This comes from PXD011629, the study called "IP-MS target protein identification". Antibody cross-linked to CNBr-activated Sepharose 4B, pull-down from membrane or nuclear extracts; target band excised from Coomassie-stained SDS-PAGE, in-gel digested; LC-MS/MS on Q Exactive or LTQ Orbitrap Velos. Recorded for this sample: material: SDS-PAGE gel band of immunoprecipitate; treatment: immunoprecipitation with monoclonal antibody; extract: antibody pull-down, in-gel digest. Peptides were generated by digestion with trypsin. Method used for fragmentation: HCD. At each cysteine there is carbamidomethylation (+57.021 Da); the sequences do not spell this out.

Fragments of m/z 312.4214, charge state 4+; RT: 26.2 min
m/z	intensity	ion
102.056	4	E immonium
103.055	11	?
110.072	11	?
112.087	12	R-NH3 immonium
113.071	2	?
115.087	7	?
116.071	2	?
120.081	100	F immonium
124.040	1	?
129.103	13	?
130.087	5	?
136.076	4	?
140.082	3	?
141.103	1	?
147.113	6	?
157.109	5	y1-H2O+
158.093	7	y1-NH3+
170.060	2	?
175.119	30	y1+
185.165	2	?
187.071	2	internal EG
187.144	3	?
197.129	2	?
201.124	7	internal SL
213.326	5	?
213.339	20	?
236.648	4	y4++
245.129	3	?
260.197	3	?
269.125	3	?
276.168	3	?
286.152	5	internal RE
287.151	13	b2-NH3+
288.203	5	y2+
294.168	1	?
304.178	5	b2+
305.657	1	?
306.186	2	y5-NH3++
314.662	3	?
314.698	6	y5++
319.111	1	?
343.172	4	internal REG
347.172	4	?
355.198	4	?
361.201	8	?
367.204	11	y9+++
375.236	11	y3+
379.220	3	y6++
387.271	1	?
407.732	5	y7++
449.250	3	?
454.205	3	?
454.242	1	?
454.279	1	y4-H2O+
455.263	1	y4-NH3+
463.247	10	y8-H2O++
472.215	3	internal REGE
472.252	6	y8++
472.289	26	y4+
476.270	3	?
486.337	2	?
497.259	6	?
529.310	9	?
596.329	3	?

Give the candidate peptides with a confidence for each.
1) FREGERPSLR (prob. 99%)